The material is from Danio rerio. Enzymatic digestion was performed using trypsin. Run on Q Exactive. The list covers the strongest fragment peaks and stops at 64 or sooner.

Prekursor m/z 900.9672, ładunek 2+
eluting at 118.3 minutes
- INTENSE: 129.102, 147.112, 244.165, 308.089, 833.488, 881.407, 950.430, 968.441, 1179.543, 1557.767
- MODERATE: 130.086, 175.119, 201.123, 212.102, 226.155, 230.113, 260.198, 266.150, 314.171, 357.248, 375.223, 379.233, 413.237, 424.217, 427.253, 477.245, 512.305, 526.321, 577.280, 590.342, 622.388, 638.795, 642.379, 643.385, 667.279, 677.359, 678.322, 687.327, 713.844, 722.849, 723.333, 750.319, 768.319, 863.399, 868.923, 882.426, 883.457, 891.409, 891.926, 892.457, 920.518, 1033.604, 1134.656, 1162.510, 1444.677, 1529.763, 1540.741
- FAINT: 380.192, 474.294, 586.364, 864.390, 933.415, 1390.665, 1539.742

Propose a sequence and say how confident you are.
  TQDANHTLSPGGPPAIPK (prob. 99%)

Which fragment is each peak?
- y1, 147.112
- y2, 244.165
- y3, 357.248
- y6, 622.388
- y9, 833.488
- y10, 920.518
- y11, 1033.604
- y12, 1134.656
- b2, 230.113
- b6, 667.279
- b7, 768.319
- b8, 881.407
- b9, 968.441
- b12, 1179.543
- b13²⁺, 638.795
- b14²⁺, 687.327
- b15, 1444.677
- b15²⁺, 722.849
- b16, 1557.767
- y1-H2O, 129.102
- y1-NH3, 130.086
- y2-H2O, 226.155
- b2-H2O, 212.102
- b7-H2O, 750.319
- b8-H2O, 863.399
- b8-NH3, 864.390
- b9-H2O, 950.430
- b12-NH3, 1162.510
- b14-H2O²⁺, 678.322
- b15-H2O²⁺, 713.844
- b16-H2O, 1539.742
- b16-NH3, 1540.741
- a16, 1529.763
- prec-NH3²⁺, 892.457
- internal LS, 201.123
- internal PPA, 266.150
- internal PPAI, 379.233
- internal PGGPPA, 477.245

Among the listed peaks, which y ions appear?
y1, y2, y3, y6, y9, y10, y11 and y12.

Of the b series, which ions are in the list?
b2, b6, b7, b8, b9, b12, b13, b14, b15 and b16.

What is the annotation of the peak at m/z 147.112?
m/z 147.112 is labelled y1, which refers to the last residue (K), charge 1+.

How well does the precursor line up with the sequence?
Error +1.8 ppm vs. calculated m/z 900.9656.